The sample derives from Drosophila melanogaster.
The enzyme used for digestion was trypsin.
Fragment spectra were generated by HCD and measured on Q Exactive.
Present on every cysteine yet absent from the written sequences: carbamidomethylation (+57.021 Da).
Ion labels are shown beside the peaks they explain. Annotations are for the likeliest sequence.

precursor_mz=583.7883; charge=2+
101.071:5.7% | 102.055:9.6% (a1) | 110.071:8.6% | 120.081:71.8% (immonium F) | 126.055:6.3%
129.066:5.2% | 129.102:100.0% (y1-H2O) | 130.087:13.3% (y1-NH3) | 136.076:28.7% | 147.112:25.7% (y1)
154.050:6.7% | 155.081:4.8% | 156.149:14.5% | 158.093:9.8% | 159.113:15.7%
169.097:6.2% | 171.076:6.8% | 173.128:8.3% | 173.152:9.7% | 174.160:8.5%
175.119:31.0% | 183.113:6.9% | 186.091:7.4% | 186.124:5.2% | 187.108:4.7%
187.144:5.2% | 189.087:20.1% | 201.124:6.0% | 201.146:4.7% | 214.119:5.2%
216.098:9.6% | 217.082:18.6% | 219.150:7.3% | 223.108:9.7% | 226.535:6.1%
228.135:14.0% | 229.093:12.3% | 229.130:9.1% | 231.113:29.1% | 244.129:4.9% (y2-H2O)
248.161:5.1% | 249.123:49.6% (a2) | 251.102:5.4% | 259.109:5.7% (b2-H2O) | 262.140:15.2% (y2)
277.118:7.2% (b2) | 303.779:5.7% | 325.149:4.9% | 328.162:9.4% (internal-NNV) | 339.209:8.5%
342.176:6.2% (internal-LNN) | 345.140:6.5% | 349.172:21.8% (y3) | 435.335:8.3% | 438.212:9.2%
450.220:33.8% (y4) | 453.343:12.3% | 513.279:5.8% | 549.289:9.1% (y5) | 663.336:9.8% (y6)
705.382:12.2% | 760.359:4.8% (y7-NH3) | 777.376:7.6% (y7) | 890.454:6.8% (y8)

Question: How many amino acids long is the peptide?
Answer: 10 amino acid residues.

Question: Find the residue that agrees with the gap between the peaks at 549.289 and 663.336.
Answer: The gap equals 114.047 and corresponds to asparagine (N), which has a residue mass of 114.043.

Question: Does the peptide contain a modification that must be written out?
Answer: No, there is none to report.

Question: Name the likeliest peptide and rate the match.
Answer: EFLNNVTSDK (prob. 0.99)

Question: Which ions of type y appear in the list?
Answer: y1, y2, y3, y4, y5, y6, y7 and y8.